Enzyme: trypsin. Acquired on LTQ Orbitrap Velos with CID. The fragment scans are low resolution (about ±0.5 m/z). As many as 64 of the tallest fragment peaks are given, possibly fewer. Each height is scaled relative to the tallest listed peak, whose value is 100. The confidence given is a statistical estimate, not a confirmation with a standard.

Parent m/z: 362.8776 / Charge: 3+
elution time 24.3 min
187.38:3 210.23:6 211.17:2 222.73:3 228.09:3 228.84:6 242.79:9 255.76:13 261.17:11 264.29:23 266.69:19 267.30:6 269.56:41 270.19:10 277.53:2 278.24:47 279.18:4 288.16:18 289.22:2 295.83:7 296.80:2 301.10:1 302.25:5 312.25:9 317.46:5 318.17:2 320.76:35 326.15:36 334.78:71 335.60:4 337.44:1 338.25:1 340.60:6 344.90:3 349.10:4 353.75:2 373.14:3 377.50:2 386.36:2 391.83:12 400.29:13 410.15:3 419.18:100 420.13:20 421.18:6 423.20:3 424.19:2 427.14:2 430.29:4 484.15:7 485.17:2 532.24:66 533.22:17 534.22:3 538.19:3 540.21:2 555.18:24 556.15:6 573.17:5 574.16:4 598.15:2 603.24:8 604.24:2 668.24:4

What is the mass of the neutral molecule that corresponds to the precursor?
First m/z − 1.00728, then × 3: 1085.611 Da.

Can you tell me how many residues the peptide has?
Length: 9 residues.

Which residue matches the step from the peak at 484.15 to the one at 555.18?
gap=71.03; residue=alanine (A); residue mass=71.04

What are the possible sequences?
ARQQALMLR
Assignment confidence: 95%

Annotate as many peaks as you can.
b(2) at 228.09; b(4)^2 at 242.79; y(4)^2 at 266.69; b(5)^2 at 278.24; y(2) at 288.16; y(5)^2 at 302.25; b(6)^2 at 334.78; b(7)^2 at 400.29; y(3) at 419.18; y(3) isotope at 420.13; y(7)^2 at 430.29; b(4) at 484.15; b(4) isotope at 485.17; y(4) at 532.24; y(4) isotope at 533.22; b(5) at 555.18; b(5) isotope at 556.15; y(5) at 603.24; y(5) isotope at 604.24; b(6) at 668.24

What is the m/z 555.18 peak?
m/z 555.18 is labelled b(5), which refers to the first 5 residues (ARQQA), charge 1+.

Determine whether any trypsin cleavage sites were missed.
1 found, after R2.

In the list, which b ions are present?
b2, b4, b5, b6 and b7.

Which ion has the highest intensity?
m/z 419.18 is due to y(3), that is, the last 3 residues (MLR), charge 1+.